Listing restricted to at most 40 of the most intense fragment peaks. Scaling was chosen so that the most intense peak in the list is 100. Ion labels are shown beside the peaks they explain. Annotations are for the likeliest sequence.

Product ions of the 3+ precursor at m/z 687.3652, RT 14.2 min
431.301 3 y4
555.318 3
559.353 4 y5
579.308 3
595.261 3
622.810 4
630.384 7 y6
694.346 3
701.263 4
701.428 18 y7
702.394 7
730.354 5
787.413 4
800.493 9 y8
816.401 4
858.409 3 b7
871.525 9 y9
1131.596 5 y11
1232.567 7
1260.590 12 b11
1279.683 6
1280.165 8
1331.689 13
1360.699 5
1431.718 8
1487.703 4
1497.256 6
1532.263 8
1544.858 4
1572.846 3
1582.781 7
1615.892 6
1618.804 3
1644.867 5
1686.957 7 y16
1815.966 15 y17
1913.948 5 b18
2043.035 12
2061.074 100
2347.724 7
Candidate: DEETVRKAMEAVAAQGKVK
How sure: 90%
Other contenders: nothing close
PTMs: none | Chemical formula: C86H150N26O30S | Intensity explained: 27% | Bonds covered: 11 of 18 | Protein match: Phosphoglycerate mutase 1 (Pgam1, Q9DBJ1) | Organism: Mus musculus | Order not shown by the fragments: D1-E2, T4-K7, M9-E10, G16-V18

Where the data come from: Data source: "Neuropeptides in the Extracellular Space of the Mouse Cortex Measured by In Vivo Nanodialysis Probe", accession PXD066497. Sample organism: Mus musculus. Protease: none. MS/MS acquired on timsTOF Pro.